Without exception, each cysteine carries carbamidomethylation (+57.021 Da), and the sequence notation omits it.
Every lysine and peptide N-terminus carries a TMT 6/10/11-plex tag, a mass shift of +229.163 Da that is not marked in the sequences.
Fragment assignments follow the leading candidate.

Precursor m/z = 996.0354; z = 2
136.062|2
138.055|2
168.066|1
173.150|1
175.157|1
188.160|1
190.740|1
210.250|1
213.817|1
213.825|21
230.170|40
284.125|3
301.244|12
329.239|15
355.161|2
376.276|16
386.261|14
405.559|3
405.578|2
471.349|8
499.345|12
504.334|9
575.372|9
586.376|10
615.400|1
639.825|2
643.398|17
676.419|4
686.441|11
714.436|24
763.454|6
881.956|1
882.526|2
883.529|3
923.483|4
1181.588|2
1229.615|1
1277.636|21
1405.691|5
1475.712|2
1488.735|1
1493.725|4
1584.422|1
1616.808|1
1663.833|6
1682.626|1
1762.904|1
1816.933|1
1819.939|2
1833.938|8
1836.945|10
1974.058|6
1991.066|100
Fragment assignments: 376.276 y1 +K | 504.334 y2 +Q | 575.372 y3 +A | 676.419 y4 +T | 763.454 y5 +S | 923.483 y6 +C | 1277.636 y10 | 1405.691 y12 +GA | 329.239 b1 +V | 386.261 b2 +G | 499.345 b3 +L | 586.376 b4 +S | 643.398 b5 +G | 714.436 b6 +A | 882.526 b8 +PA | 1475.712 y13-NH3 | 301.244 a1 | 471.349 a3 | 615.400 a5 | 686.441 a6 | 1991.066 precursor | 284.125 internal PAD | 355.161 internal APAD | 230.170 whole tag
Candidates, best first:
1. VGLSGAPADACSTAQK (almost certain, 99%)
PTMs: only the fixed ones | Elemental formula: C78[13C]8H145N21[15N]2O28S | Error: +0.2 ppm | Share of listed intensity explained: 80% | Cleavages seen: 13 of 15 | Source protein: N-acylneuraminate cytidylyltransferase (CMAS, Q8NFW8) | Protein's organism: Homo sapiens | Residues the ladder does not order: P7-A8, D9-A10

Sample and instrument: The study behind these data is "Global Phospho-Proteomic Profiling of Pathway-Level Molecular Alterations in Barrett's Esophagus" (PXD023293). The origin of the sample is Homo sapiens. Conditions of this sample: material: esophageal biopsy; multiplexed: Barrett's esophagus, paired adjacent normal and non-Barrett's control biopsies. Enzymatic digestion was performed using trypsin. Measured on Q Exactive HF-X. Charge deconvolution was applied to those fragments whose charge was readable.